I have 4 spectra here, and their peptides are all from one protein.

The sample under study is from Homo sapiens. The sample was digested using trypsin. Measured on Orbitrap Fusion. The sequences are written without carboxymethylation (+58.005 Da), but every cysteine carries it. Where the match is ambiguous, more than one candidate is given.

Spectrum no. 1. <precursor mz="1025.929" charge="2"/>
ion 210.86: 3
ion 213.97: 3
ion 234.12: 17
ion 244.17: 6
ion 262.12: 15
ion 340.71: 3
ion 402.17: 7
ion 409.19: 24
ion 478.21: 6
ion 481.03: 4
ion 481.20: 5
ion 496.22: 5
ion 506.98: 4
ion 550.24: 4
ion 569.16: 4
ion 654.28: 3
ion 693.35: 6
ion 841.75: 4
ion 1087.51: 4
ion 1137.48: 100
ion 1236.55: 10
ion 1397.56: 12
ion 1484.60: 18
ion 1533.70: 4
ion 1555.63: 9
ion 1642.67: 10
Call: NFFSASCVPCADQSSFPK (prob. 0.99)
Assignments:
- a2, 234.12
- y2, 244.17
- b2, 262.12
- b3, 409.19
- b4-18, 478.21
- b4, 496.22
- b5-17, 550.24
- b6, 654.28
- y6, 693.35
- y10, 1137.48
- y11, 1236.55
- y12, 1397.56
- y13, 1484.60
- y14, 1555.63
- y15, 1642.67

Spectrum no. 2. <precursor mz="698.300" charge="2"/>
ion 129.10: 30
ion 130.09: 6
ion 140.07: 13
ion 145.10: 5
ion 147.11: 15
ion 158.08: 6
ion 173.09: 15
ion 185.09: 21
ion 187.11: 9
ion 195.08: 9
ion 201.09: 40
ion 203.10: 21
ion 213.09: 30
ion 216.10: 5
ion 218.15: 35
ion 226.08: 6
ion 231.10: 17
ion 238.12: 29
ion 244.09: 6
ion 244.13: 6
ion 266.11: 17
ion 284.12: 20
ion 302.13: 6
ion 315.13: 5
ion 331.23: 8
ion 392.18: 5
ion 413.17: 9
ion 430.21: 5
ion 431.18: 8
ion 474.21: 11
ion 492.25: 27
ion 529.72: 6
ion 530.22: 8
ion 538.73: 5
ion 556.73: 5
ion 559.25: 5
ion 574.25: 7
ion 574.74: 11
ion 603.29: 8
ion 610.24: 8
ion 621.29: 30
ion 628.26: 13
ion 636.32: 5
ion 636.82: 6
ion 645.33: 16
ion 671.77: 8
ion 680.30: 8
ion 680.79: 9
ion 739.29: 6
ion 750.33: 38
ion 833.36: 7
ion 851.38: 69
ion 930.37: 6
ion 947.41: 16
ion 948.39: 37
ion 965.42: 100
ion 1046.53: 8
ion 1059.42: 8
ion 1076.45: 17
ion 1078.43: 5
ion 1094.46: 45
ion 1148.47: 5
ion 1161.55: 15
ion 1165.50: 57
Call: ETAENTEECIAK (prob. 0.99)
Assignments:
- y1-18, 129.10
- y1-17, 130.09
- internal-TA-28, 145.10
- y1, 147.11
- internal-TA, 173.09
- internal-AE, 201.09
- a2, 203.10
- b2-18, 213.09
- internal-NT, 216.10
- y2, 218.15
- internal-EN-18, 226.08
- b2, 231.10
- internal-EN, 244.09
- b3-18, 284.12
- b3, 302.13
- internal-AEN, 315.13
- y3, 331.23
- b4-18, 413.17
- b4, 431.18
- y8-18^2+, 474.21
- y4, 492.25
- y9-18^2+, 538.73
- y10-18^2+, 574.25
- y10-17^2+, 574.74
- y5, 621.29
- b6-18, 628.26
- y6, 750.33
- y7-18, 833.36
- y7, 851.38
- y8-18, 947.41
- y8-17, 948.39
- y8, 965.42
- y9-18, 1076.45
- y9, 1094.46
- y10-17, 1148.47
- y10, 1165.50

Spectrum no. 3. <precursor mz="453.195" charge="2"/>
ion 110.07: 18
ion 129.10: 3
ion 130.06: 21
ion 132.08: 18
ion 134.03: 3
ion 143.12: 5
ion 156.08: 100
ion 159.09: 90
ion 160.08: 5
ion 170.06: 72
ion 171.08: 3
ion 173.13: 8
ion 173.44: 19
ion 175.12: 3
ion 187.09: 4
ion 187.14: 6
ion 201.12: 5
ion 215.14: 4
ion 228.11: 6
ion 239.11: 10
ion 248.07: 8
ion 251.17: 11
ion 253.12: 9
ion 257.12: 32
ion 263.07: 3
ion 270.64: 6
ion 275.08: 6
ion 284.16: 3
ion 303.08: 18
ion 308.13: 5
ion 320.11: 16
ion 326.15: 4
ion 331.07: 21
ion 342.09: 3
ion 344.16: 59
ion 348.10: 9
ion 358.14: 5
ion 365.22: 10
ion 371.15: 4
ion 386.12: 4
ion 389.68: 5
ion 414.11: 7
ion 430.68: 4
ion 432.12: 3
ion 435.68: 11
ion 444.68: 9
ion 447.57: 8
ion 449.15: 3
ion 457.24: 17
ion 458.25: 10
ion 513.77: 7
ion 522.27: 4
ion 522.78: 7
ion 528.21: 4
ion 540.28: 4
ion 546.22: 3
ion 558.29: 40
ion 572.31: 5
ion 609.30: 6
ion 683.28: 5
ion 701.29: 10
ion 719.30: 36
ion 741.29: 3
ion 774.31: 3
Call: WCTISTH (prob. 0.99)
Assignments:
- imm H, 110.07
- y1, 156.08
- imm W, 159.09
- internal-IS-28, 173.13
- internal-TI-28, 187.14
- internal-IS, 201.12
- internal-TI, 215.14
- y2-18, 239.11
- y2, 257.12
- internal-CT, 263.07
- y5-18^2+, 270.64
- a2, 320.11
- y3-18, 326.15
- y3, 344.16
- b2, 348.10
- prec-17^2+, 444.68
- b3, 449.15
- y4, 457.24
- y5-18, 540.28
- y5, 558.29
- y6-18, 701.29
- y6, 719.30

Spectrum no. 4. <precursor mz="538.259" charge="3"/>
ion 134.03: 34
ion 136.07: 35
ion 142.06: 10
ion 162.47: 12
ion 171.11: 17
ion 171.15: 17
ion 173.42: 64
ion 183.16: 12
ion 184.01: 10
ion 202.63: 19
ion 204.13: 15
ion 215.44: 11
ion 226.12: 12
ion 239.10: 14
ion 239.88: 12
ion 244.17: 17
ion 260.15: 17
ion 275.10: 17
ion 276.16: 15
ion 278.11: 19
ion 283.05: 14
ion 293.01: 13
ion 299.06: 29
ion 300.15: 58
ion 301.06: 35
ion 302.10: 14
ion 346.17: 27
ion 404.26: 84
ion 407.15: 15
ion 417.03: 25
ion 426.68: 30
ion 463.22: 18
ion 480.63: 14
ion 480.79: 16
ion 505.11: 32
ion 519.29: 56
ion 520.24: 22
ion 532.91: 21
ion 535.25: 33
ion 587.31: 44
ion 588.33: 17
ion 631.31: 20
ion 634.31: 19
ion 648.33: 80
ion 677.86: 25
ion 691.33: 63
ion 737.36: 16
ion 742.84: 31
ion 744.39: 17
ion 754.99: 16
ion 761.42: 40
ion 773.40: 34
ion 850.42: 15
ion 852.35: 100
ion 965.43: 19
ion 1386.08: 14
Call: KNYELLCGDN[+0.9840]TRK (prob. 0.99)
Assignments:
- imm Y, 136.07
- y3^2+, 202.63
- b2-17, 226.12
- y4^2+, 260.15
- internal-NY, 278.11
- y6^2+, 346.17
- y3, 404.26
- internal-NYE, 407.15
- y7^2+, 426.68
- y4, 519.29
- b4, 535.25
- b5-17, 631.31
- y5, 634.31
- b5, 648.33
- y6, 691.33
- y12^2+, 742.84
- b6-17, 744.39
- b6, 761.42
- y7, 852.35
- y8, 965.43

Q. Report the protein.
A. Serotransferrin (TF, Q29443, Bos taurus).

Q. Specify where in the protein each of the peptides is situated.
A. WCTISTH (27-33), NFFSASCVPCADQSSFPK (170-187), KNYELLCGDNTRK (244-256), ETAENTEECIAK (391-402).

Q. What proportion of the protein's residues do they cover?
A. Of the 704 residues in the protein, the peptides cover 50, or 7%.